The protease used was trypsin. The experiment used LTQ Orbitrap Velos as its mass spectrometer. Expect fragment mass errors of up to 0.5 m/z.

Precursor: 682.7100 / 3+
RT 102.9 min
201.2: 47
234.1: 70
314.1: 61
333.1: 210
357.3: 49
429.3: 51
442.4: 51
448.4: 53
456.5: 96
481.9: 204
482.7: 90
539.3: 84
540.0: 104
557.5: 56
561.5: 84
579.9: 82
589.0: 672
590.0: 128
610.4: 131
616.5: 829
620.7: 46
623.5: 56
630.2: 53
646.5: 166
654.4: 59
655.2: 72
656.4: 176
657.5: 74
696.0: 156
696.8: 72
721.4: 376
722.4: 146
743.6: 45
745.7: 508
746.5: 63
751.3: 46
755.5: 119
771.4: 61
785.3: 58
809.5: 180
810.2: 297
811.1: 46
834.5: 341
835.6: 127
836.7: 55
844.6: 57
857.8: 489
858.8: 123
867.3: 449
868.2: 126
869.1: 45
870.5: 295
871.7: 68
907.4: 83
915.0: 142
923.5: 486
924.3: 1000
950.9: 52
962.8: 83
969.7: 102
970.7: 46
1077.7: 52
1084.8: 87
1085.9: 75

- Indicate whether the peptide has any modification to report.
  Yes (carbamidomethylation on C13).

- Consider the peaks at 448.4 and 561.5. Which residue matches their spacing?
  The distance between the peaks is 113.1, which fits the residue mass of leucine or isoleucine (L/I), 113.1.

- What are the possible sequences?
  SILDKVVDVDKLC[+57.0215]LDVSK [99%]

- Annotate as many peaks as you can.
  201.2 = b2+ | 234.1 = y2+ | 314.1 = b3+ | 333.1 = y3+ | 429.3 = b4+ | 448.4 = y4+ | 481.9 = y8++ | 539.3 = y9++ or b5-H2O+ | 557.5 = b5+ | 561.5 = y5+ | 579.9 = y10-H2O++ | 589.0 = y10++ | 616.5 = y16+++ | 646.5 = y11++ | 656.4 = b6+ | 657.5 = b6+ isotope | 696.0 = y12++ | 721.4 = y6+ | 722.4 = y6+ isotope | 743.6 = b13++ | 745.7 = y13++ | 755.5 = b7+ | 809.5 = y14++ | 834.5 = y7+ | 835.6 = y7+ isotope | 857.8 = b15++ | 867.3 = y15++ | 870.5 = b8+ | 871.7 = b8+ isotope | 907.4 = b16++ | 915.0 = y16-NH3++ or y16-H2O++ | 923.5 = y16++ | 969.7 = b9+ | 970.7 = b9+ isotope | 1077.7 = y9+

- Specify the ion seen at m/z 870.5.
  The peak at m/z 870.5 is b8+: the first 8 residues (SILDKVVD), charge 1+.

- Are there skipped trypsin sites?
  2 missed, following K5 and K11.